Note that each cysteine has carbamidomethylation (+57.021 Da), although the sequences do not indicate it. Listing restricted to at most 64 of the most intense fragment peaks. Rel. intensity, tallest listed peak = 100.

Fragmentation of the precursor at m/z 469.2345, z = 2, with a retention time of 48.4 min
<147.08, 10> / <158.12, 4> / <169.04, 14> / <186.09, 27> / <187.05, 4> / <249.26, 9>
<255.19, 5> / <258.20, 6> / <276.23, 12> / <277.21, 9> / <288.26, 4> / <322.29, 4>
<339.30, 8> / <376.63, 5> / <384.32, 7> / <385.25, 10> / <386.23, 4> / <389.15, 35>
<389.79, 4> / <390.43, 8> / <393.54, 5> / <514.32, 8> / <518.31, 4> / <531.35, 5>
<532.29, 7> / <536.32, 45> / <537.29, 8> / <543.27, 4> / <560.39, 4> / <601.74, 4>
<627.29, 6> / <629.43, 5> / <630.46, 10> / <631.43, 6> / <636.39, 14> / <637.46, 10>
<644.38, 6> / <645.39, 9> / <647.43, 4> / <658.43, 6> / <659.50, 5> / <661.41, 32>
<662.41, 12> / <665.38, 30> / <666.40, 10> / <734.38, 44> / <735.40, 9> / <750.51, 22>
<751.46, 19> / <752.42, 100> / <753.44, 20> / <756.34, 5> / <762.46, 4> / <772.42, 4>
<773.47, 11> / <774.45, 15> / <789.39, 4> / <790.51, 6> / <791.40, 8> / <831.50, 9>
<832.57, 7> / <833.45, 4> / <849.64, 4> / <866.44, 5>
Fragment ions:
147.08: y1 +K
276.23: y2 +E
389.15: y3 +L
536.32: y4 +F
665.38: y5 +E
752.42: y6 +S
866.44: y7 +N
186.09: b2 +AN
791.40: b7
258.20: y2-H2O
518.31: y4-H2O
647.43: y5-H2O
169.04: b2-NH3
255.19: b3-H2O
385.25: b4-NH3
532.29: b5-NH3
644.38: b6-H2O
645.39: b6-NH3
774.45: b7-NH3
158.12: a2
537.29: y4 isotope
666.40: y5 isotope
753.44: y6 isotope
Peptide matches: {"ANSEFLEK": "99%"}
Mods: none; Share of listed intensity explained: 53%; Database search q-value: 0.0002; From protein: Putative disulphide-isomerase (Bd1341, Q6MNB8); Location: 364-371; Taxon: Bdellovibrio bacteriovorus

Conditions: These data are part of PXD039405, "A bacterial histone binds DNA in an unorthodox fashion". The sample: organism: Bdellovibrio bacteriovorus; material: cells; extract: sucrose gradient top fraction (soluble cytosolic proteins); method: LTQ Orbitrap Velos, CID, 120 min stepped gradient. Enzyme used for proteolysis: trypsin. Fragmentation mode: CID. Fragment m/z values are accurate only to about 0.5.